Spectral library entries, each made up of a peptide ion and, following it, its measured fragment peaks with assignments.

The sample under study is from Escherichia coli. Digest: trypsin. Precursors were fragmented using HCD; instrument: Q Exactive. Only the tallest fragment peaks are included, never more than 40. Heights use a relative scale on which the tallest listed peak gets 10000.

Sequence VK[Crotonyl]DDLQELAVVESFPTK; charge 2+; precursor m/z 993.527
101.071 614 (Imm-Q),
110.072 1466,
120.081 1399 (Imm-F),
129.102 1896 (y1-H2O),
136.076 1559,
147.113 758 (y1),
152.107 10000,
169.134 828,
175.119 503,
199.108 488 (int(PT)),
212.103 556,
225.123 798,
248.161 537 (y2),
279.170 945 (b2-NH3),
296.197 4153 (b2),
312.155 1584 (int(K[Crotonyl]D)),
327.203 584 (y3-H2O),
345.213 5176 (y3),
389.182 464,
411.224 1376 (b3),
427.182 2096 (int(K[Crotonyl]DD)),
492.282 1201 (y4),
526.251 1810 (b4),
540.268 799 (int(K[Crotonyl]DDL)),
571.327 453,
579.313 1677 (y5),
601.245 455,
611.341 654 (a5),
639.338 553 (b5),
708.356 1628 (y6),
785.370 600,
807.426 1912 (y7),
884.439 511,
906.495 1318 (y8),
977.531 1923 (y9),
1090.616 1311 (y10),
1219.657 1514 (y11),
1330.698 579 (y12-NH3),
1347.719 1064 (y12),
1690.854 939 (y15)
Match confidence: very strong

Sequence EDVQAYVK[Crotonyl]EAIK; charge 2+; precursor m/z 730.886
101.071 2727 (Imm-Q),
117.103 1054,
120.081 1979,
129.103 1062 (y1-H2O),
130.086 1498 (y1-NH3),
136.076 1494 (Imm-Y),
147.113 2756 (y1),
152.107 7148,
169.134 1230,
187.107 1205,
199.071 1295,
200.103 1069 (int(QA)),
217.082 1125 (a2),
227.066 3550 (b2-H2O),
228.134 3425 (int(VQ)),
245.077 10000 (b2),
260.197 1146 (y2),
280.129 1327,
296.197 1036 (int(VK[Crotonyl])),
298.140 3899,
326.135 3408 (b3-H2O),
326.171 1488 (int(K[Crotonyl]E)),
331.233 2231 (y3),
343.161 1968 (int(DVQ)),
344.144 1541 (b3),
397.209 3101 (int(K[Crotonyl]EA)),
454.192 1976 (b4-H2O),
459.261 1010 (int(YVK[Crotonyl])),
460.275 2788 (y4),
496.277 1220 (int(VK[Crotonyl]EA)),
525.229 2101 (b5-H2O),
550.312 1631 (y9-H2O(2+)),
574.282 1121,
656.398 5376 (y5),
659.342 1381,
755.465 4585 (y6),
918.529 6831 (y7),
989.567 8633 (y8),
1100.595 2145 (y9-NH3),
1117.623 2729 (y9)
Match confidence: very strong

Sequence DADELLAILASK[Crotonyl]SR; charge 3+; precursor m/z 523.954
141.066 613,
148.060 622,
152.107 2189,
157.134 1242 (int(LA-CO)),
159.077 4065 (a2),
175.119 1059 (y1),
185.129 1041 (int(LA)),
187.071 2161 (b2),
199.181 905 (int(LL-CO)),
227.175 735 (int(LL)),
243.133 582 (int(EL)),
245.077 1904 (int(DE)),
262.151 1440 (y2),
284.160 578 (int(SK[Crotonyl])),
298.212 667 (int(LLA)),
302.098 1111 (b3),
316.114 563 (int(ADE)),
337.187 432,
338.209 430,
356.213 475 (y6-H2O(2+)),
358.161 1776 (int(DEL)),
429.198 775 (int(ADEL)),
431.141 1205 (b4),
458.273 1320 (y3),
471.246 462 (int(DELL)),
526.214 495 (b5-H2O),
542.283 951,
544.225 1647 (b5),
545.304 6436 (y4),
598.332 768 (y5-H2O),
599.320 457 (y5-NH3),
615.263 998,
616.342 10000 (y5),
657.309 1451 (b6),
710.334 474 (b7-H2O),
711.430 424,
728.346 2209 (b7),
729.430 5498 (y6),
842.515 1183 (y7),
913.546 1113 (y8)
Match confidence: very strong

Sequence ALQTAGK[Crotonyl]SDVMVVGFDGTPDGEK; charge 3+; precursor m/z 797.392
101.071 2068 (Imm-Q),
104.053 3954 (Imm-M),
120.081 4274 (Imm-F),
129.102 2981 (y1-H2O),
136.076 1232,
147.113 1712 (y1),
152.107 9789,
157.134 5762 (a2),
169.133 931,
177.102 1231,
185.129 4766 (b2),
203.121 1004 (int(VM-CO)),
231.116 926 (int(VM)),
234.145 1600,
240.134 951,
254.150 1030 (int(GK[Crotonyl])),
313.187 1395 (b3),
333.177 3039 (y3),
349.223 1041,
399.150 1510 (int(PDGE)),
467.262 1406 (b5-H2O),
527.243 1288 (y5-H2O),
545.257 10000 (y5),
685.315 1114 (y7-H2O),
703.324 5042 (y7),
728.435 1348,
738.423 1009,
818.352 3256 (y8),
940.475 1877 (b9),
965.420 2489 (y9),
977.477 1009,
1004.433 1087 (y10-H2O),
1021.534 1170 (b10-H2O),
1022.437 7497 (y10),
1039.545 2785 (b10),
1073.601 3048,
1121.510 3479 (y11),
1152.563 965 (b11-H2O),
1170.580 1472 (b11),
1230.623 1548
Match confidence: very strong

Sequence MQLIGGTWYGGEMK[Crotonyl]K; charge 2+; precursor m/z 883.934
101.071 902 (Imm-Q),
104.053 3708 (Imm-M),
129.102 857 (y1-H2O),
147.113 828 (y1),
149.074 2389,
152.107 5288,
169.134 1992,
197.129 2515,
211.144 1290,
214.119 779,
227.102 1037,
243.080 1122 (b2-NH3),
260.106 10000 (b2),
324.229 1665,
326.171 3271,
343.234 1068 (y2),
356.141 865,
373.190 4739 (b3),
376.219 1221,
426.198 876,
427.220 1307,
437.313 770,
455.214 7056,
474.276 1088 (y3),
505.259 803,
554.281 3770,
683.325 6724,
701.381 1528,
717.360 2217 (y6),
796.408 2029,
853.519 1240,
871.489 3025,
880.423 1632 (y7),
916.404 1035,
970.560 2212,
1066.505 1018 (y8),
1083.638 1146,
1212.677 1527,
1281.595 2815 (y11),
1394.683 1035 (y12)
Match confidence: very strong